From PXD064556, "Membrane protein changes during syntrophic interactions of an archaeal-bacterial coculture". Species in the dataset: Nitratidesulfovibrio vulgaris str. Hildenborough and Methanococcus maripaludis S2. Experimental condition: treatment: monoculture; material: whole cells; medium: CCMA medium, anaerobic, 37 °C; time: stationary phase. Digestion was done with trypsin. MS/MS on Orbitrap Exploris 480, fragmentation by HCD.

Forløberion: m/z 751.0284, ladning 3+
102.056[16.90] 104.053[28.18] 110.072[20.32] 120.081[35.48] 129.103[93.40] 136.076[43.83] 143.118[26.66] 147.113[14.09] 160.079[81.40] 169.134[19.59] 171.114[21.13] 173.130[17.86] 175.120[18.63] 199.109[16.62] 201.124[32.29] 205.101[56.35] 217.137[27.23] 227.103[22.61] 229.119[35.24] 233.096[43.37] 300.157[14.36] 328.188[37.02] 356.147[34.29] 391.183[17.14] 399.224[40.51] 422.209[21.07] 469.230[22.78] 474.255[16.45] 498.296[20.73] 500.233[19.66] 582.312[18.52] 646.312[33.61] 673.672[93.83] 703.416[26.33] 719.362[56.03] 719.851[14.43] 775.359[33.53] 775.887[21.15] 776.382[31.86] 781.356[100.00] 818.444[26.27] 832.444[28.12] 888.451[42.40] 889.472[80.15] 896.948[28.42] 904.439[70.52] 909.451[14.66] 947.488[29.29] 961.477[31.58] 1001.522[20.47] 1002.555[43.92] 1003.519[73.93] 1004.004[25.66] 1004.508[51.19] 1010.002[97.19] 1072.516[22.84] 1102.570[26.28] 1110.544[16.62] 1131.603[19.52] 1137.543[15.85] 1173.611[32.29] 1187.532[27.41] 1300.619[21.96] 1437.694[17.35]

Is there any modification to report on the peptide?
The answer is no.

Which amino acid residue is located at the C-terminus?
Lysine (K).

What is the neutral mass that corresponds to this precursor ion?
The calculation (m/z − 1.00728) × 3 returns 2250.063 Da.

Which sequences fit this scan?
MTPEEILHIDYKPFDMSGK, 0.90

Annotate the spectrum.
147.113 (y1), 422.209 (y4), 781.356 (y7), 391.183 (y7^2), 909.451 (y8), 1072.516 (y9), 1187.532 (y10), 1300.619 (y11), 1437.694 (y12), 775.887 (y13^2), 832.444 (y14^2), 896.948 (y15^2), 961.477 (y16^2), 1010.002 (y17^2), 673.672 (y17^3), 233.096 (b2), 129.103 (y1-18), 888.451 (y15-17^2), 205.101 (a2), 356.147 (PEE internal), 469.230 (PEEI internal), 582.312 (PEEIL internal), 102.056 (Imm-E), 104.053 (Imm-M), 110.072 (Imm-H), 120.081 (Imm-F), 136.076 (Imm-Y), 776.382 (y13^2 M+1)
Likely co-fragmented peptide: DLVAVVGEEALTER/2 at m/z 750.90, with 175.120 (y1), 229.119 (b2), 328.188 (b3), 399.224 (b4), 498.296 (b5), 904.439 (y8), 1173.611 (y11)